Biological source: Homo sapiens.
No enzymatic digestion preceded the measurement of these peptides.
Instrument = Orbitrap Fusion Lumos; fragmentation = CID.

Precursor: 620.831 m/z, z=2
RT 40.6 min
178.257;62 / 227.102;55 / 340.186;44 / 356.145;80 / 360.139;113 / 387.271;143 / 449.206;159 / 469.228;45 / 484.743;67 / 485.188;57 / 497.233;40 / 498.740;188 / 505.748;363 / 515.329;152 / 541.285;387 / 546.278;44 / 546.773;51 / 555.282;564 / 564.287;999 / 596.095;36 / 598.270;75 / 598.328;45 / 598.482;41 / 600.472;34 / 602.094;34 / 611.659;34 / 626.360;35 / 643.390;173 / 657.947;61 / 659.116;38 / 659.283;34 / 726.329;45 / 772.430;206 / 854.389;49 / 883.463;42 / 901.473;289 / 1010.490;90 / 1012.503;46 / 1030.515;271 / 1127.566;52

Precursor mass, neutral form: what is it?
1239.647 Da, i.e. (m/z − 1.00728) × 2.

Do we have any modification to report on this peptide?
No modifications to list.

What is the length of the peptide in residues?
10 residues long.

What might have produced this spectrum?
LPEEEQQRVL - 99%

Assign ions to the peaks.
387.27 -> y3, 515.33 -> y4, 643.39 -> y5, 772.43 -> y6, 901.47 -> y7, 1030.52 -> y8, 1127.57 -> y9, 564.29 -> y9^2, 340.19 -> b3, 469.23 -> b4, 598.27 -> b5, 726.33 -> b6, 854.39 -> b7, 1010.49 -> b8, 505.75 -> b8^2, 555.28 -> b9^2, 626.36 -> y5-NH3, 883.46 -> y7-H2O, 1012.50 -> y8-H2O, 497.23 -> b8-NH3^2, 546.28 -> b9-H2O^2, 546.77 -> b9-NH3^2, 227.10 -> internal-PE, 356.15 -> internal-PEE, 485.19 -> internal-PEEE

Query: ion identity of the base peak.
The ion y9^2 gives the peak at m/z 564.287; it corresponds to the last 9 residues (PEEEQQRVL), charge 2+.

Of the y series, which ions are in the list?
y3, y4, y5, y6, y7, y8 and y9.

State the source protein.
Nucleolar transcription factor 1 (UBTF, P17480), residues 365 to 374.